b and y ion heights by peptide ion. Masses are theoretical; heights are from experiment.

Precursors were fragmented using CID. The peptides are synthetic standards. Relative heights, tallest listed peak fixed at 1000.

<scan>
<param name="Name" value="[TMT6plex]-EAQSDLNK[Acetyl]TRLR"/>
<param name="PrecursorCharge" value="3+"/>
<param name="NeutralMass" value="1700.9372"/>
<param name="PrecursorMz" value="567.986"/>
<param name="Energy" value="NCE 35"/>
<ions>
  <Peak mz="175.119" intensity="43" ann="y1"/>
  <Peak mz="288.203" intensity="32" ann="y2"/>
  <Peak mz="358.232" intensity="21" ann="y5(2+)"/>
  <Peak mz="359.213" intensity="53" ann="b1"/>
  <Peak mz="415.254" intensity="32" ann="y6(2+)"/>
  <Peak mz="430.250" intensity="43" ann="b2"/>
  <Peak mz="471.796" intensity="1000" ann="y7(2+)"/>
  <Peak mz="529.309" intensity="53" ann="y8(2+)"/>
  <Peak mz="545.352" intensity="21" ann="y4"/>
  <Peak mz="558.308" intensity="74" ann="b3"/>
  <Peak mz="579.304" intensity="43" ann="b8(2+)"/>
  <Peak mz="636.855" intensity="11" ann="y10(2+)"/>
  <Peak mz="645.341" intensity="32" ann="b4"/>
  <Peak mz="672.373" intensity="117" ann="y11(2+)"/>
  <Peak mz="707.878" intensity="202" ann="b10(2+)"/>
  <Peak mz="715.457" intensity="11" ann="y5"/>
  <Peak mz="760.367" intensity="681" ann="b5"/>
  <Peak mz="764.420" intensity="170" ann="b11(2+)"/>
  <Peak mz="873.452" intensity="32" ann="b6"/>
  <Peak mz="942.584" intensity="11" ann="y7"/>
  <Peak mz="987.494" intensity="21" ann="b7"/>
</ions>
</scan>

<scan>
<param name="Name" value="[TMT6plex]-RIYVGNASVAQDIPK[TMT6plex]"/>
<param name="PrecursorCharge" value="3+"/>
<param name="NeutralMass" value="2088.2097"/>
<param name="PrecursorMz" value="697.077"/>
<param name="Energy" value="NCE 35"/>
<ions>
  <Peak mz="237.168" intensity="20" ann="y2(2+)"/>
  <Peak mz="376.276" intensity="120" ann="y1"/>
  <Peak mz="386.271" intensity="10" ann="b1"/>
  <Peak mz="466.779" intensity="20" ann="b6(2+)"/>
  <Peak mz="473.328" intensity="730" ann="y2"/>
  <Peak mz="499.355" intensity="10" ann="b2"/>
  <Peak mz="502.298" intensity="30" ann="b7(2+)"/>
  <Peak mz="545.814" intensity="130" ann="b8(2+)"/>
  <Peak mz="586.413" intensity="220" ann="y3"/>
  <Peak mz="595.348" intensity="190" ann="b9(2+)"/>
  <Peak mz="630.867" intensity="230" ann="b10(2+)"/>
  <Peak mz="636.361" intensity="10" ann="y10(2+)"/>
  <Peak mz="662.419" intensity="30" ann="b3"/>
  <Peak mz="664.872" intensity="20" ann="y11(2+)"/>
  <Peak mz="701.440" intensity="10" ann="y4"/>
  <Peak mz="752.409" intensity="1000" ann="b12(2+)"/>
  <Peak mz="761.487" intensity="20" ann="b4"/>
  <Peak mz="795.938" intensity="70" ann="y13(2+)"/>
  <Peak mz="808.952" intensity="760" ann="b13(2+)"/>
  <Peak mz="818.509" intensity="20" ann="b5"/>
  <Peak mz="829.498" intensity="80" ann="y5"/>
  <Peak mz="852.480" intensity="10" ann="y14(2+)"/>
  <Peak mz="857.478" intensity="60" ann="b14(2+)"/>
  <Peak mz="900.535" intensity="70" ann="y6"/>
  <Peak mz="932.552" intensity="20" ann="b6"/>
  <Peak mz="1003.589" intensity="20" ann="b7"/>
  <Peak mz="1090.621" intensity="20" ann="b8"/>
  <Peak mz="1189.689" intensity="30" ann="b9"/>
  <Peak mz="1260.726" intensity="20" ann="b10"/>
</ions>
</scan>

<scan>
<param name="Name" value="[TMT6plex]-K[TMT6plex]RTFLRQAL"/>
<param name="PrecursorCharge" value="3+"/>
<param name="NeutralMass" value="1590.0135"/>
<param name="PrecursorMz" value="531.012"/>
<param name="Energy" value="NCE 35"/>
<ions>
  <Peak mz="372.268" intensity="158" ann="b2(2+)"/>
  <Peak mz="487.299" intensity="1000" ann="y4"/>
  <Peak mz="496.326" intensity="105" ann="b4(2+)"/>
  <Peak mz="502.804" intensity="53" ann="y8(2+)"/>
  <Peak mz="552.868" intensity="53" ann="b5(2+)"/>
  <Peak mz="600.383" intensity="105" ann="y5"/>
  <Peak mz="630.919" intensity="158" ann="b6(2+)"/>
  <Peak mz="747.451" intensity="53" ann="y6"/>
  <Peak mz="848.499" intensity="158" ann="y7"/>
</ions>
</scan>

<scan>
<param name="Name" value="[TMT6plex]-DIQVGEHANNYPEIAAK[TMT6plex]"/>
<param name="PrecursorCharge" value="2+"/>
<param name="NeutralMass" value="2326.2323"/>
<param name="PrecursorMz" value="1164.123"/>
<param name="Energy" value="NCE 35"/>
<ions>
  <Peak mz="345.197" intensity="100" ann="b1"/>
  <Peak mz="376.276" intensity="110" ann="y1"/>
  <Peak mz="447.313" intensity="130" ann="y2"/>
  <Peak mz="458.281" intensity="80" ann="b2"/>
  <Peak mz="518.350" intensity="210" ann="y3"/>
  <Peak mz="586.340" intensity="370" ann="b3"/>
  <Peak mz="597.309" intensity="10" ann="b9(2+)"/>
  <Peak mz="631.434" intensity="150" ann="y4"/>
  <Peak mz="654.331" intensity="20" ann="b10(2+)"/>
  <Peak mz="685.408" intensity="300" ann="b4"/>
  <Peak mz="728.891" intensity="40" ann="y11(2+)"/>
  <Peak mz="735.862" intensity="60" ann="b11(2+)"/>
  <Peak mz="742.430" intensity="140" ann="b5"/>
  <Peak mz="760.477" intensity="40" ann="y5"/>
  <Peak mz="784.389" intensity="10" ann="b12(2+)"/>
  <Peak mz="821.923" intensity="40" ann="y13(2+)"/>
  <Peak mz="848.910" intensity="20" ann="b13(2+)"/>
  <Peak mz="857.529" intensity="1000" ann="y6"/>
  <Peak mz="871.472" intensity="540" ann="b6"/>
  <Peak mz="905.452" intensity="40" ann="b14(2+)"/>
  <Peak mz="935.486" intensity="20" ann="y15(2+)"/>
  <Peak mz="940.971" intensity="50" ann="b15(2+)"/>
  <Peak mz="976.489" intensity="30" ann="b16(2+)"/>
  <Peak mz="992.029" intensity="450" ann="y16(2+)"/>
  <Peak mz="1008.531" intensity="310" ann="b7"/>
  <Peak mz="1020.593" intensity="320" ann="y7"/>
  <Peak mz="1079.568" intensity="260" ann="b8"/>
  <Peak mz="1134.636" intensity="190" ann="y8"/>
  <Peak mz="1193.611" intensity="120" ann="b9"/>
  <Peak mz="1248.679" intensity="320" ann="y9"/>
  <Peak mz="1307.654" intensity="240" ann="b10"/>
  <Peak mz="1319.716" intensity="300" ann="y10"/>
  <Peak mz="1456.775" intensity="360" ann="y11"/>
  <Peak mz="1470.718" intensity="530" ann="b11"/>
  <Peak mz="1567.770" intensity="30" ann="b12"/>
  <Peak mz="1585.817" intensity="40" ann="y12"/>
  <Peak mz="1642.839" intensity="280" ann="y13"/>
  <Peak mz="1696.813" intensity="110" ann="b13"/>
  <Peak mz="1741.907" intensity="80" ann="y14"/>
  <Peak mz="1809.897" intensity="110" ann="b14"/>
  <Peak mz="1869.966" intensity="20" ann="y15"/>
  <Peak mz="1880.934" intensity="100" ann="b15"/>
  <Peak mz="1951.971" intensity="100" ann="b16"/>
  <Peak mz="1983.050" intensity="60" ann="y16"/>
</ions>
</scan>

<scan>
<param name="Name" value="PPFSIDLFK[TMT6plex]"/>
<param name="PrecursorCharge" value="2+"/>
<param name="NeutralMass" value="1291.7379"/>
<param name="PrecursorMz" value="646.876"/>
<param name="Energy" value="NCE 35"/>
<ions>
  <Peak mz="195.113" intensity="10" ann="b2"/>
  <Peak mz="342.181" intensity="120" ann="b3"/>
  <Peak mz="376.276" intensity="540" ann="y1"/>
  <Peak mz="429.213" intensity="180" ann="b4"/>
  <Peak mz="432.773" intensity="20" ann="y5(2+)"/>
  <Peak mz="523.344" intensity="940" ann="y2"/>
  <Peak mz="542.297" intensity="190" ann="b5"/>
  <Peak mz="549.823" intensity="30" ann="y7(2+)"/>
  <Peak mz="598.350" intensity="410" ann="y8(2+)"/>
  <Peak mz="636.428" intensity="700" ann="y3"/>
  <Peak mz="657.324" intensity="420" ann="b6"/>
  <Peak mz="751.455" intensity="1000" ann="y4"/>
  <Peak mz="770.408" intensity="80" ann="b7"/>
  <Peak mz="864.539" intensity="250" ann="y5"/>
  <Peak mz="917.477" intensity="70" ann="b8"/>
  <Peak mz="951.571" intensity="440" ann="y6"/>
  <Peak mz="1098.640" intensity="160" ann="y7"/>
  <Peak mz="1195.692" intensity="90" ann="y8"/>
</ions>
</scan>

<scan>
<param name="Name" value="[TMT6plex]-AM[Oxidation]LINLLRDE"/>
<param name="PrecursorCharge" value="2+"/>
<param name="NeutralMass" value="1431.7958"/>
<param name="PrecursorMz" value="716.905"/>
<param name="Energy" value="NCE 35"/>
<ions>
  <Peak mz="301.207" intensity="250" ann="b1"/>
  <Peak mz="585.865" intensity="500" ann="b8(2+)"/>
  <Peak mz="643.379" intensity="1000" ann="b9(2+)"/>
  <Peak mz="674.411" intensity="125" ann="b4"/>
  <Peak mz="759.400" intensity="250" ann="y6"/>
  <Peak mz="788.454" intensity="250" ann="b5"/>
  <Peak mz="872.484" intensity="250" ann="y7"/>
  <Peak mz="901.538" intensity="250" ann="b6"/>
  <Peak mz="985.568" intensity="250" ann="y8"/>
  <Peak mz="1014.622" intensity="125" ann="b7"/>
</ions>
</scan>